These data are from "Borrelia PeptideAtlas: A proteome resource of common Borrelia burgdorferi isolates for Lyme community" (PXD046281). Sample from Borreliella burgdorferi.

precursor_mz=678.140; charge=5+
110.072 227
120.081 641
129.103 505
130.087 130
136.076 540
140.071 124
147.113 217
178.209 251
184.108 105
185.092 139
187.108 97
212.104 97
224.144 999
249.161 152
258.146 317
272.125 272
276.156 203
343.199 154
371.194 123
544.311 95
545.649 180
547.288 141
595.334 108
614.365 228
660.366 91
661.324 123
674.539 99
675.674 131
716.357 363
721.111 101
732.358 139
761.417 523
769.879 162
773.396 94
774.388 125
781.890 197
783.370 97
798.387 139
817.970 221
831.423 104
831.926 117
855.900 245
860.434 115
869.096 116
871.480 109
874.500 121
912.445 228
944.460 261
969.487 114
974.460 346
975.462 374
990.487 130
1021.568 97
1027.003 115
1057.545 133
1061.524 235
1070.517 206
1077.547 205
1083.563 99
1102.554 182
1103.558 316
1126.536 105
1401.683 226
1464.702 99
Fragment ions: nothing assigned
Sequence: no peptide assigned